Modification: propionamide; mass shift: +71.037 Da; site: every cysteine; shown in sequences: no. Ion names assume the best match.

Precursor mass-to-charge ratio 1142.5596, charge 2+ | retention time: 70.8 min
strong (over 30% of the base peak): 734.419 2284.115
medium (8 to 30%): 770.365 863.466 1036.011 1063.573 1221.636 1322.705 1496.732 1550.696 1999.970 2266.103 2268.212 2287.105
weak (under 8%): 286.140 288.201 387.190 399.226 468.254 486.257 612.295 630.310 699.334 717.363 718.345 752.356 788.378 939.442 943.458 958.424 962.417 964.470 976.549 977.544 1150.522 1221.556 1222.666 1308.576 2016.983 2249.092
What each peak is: 288.201: y2; 734.419: y6; 863.466: y7; 976.549: y8; 1063.573: y9; 1221.636: y11; 1322.705: y12; 1496.732: y13; 943.458: y18++; 286.140: b3; 399.226: b4; 486.257: b5; 630.310: b7; 788.378: b9; 962.417: b10; 1150.522: b12; 1221.556: b13; 1308.576: b14; 1550.696: b16; 468.254: b5-H2O; 612.295: b7-H2O; 699.334: b8-H2O; 770.365: b9-H2O; 2284.115: precursor
What it could be:
1) DVALSSGSACTSASLEPSYVLR: 99%
Theoretical neutral mass: 2283.1053 Da | Error: -0.3 ppm | Matched intensity: 72% | Bond coverage: 13 of 21 | Protein match: Cysteine desulfurase (NFS1, Q9Y697) | Location: 372-393 | Species: Homo sapiens | Observed mass: 2283.105 Da | Stretches of unproven order: D1-A3, S6-G7, S8-A9, P17-V20, L21-R22

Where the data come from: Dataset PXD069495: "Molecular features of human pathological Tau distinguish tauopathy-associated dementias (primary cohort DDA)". Origin (species): Homo sapiens. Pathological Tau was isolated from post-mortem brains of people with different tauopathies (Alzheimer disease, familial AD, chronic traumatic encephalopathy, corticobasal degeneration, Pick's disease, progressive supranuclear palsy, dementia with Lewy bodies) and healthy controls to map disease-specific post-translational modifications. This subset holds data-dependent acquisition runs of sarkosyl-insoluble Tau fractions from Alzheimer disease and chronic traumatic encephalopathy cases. Enzymatic digestion was performed using trypsin. Data acquired on timsTOF Pro.